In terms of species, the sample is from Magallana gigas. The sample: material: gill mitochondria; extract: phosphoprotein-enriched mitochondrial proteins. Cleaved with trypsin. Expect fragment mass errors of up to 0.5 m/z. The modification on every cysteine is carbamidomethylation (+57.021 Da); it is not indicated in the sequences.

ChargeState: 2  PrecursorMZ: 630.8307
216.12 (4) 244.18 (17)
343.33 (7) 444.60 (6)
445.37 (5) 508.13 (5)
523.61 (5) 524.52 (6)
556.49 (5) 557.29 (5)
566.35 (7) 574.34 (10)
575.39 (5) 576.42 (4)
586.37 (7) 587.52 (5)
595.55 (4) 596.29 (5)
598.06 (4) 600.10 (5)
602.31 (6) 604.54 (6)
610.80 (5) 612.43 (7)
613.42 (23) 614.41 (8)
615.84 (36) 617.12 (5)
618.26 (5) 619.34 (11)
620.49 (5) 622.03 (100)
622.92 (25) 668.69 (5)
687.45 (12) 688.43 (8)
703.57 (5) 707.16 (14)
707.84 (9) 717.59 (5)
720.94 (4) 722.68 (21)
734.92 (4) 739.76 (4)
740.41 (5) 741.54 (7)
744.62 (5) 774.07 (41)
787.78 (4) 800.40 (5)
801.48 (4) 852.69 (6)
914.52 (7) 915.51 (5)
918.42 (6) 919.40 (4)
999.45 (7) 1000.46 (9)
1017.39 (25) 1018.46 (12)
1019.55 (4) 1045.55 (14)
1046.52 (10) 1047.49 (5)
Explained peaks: y2 = 244.18; y3 = 343.33; y6 = 586.37; y7 = 687.45; y9 = 914.52; y10 = 1045.55; b2 = 216.12; b5 = 574.34; b9 = 918.42; b10 = 1017.39; b10-H2O = 999.45; b10-NH3 = 1000.46; precursor-H2O^2 = 622.03; b5+i = 575.39; y9+i = 915.51; b9+i = 919.40; b10+i = 1018.46; y10+i = 1046.52
Interpretation: SQMNLTTAAVPK (90%)
Molecular formula: C53H93N15O18S
Calculated mass: 1259.6544 Da
Mass error: -6.0 ppm
Matched intensity: 41%
Backbone bonds with an ion: 6 of 11
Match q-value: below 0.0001
Order not fixed by the main ion series: S1-Q2, N4-L5, T7-A9, P11-K12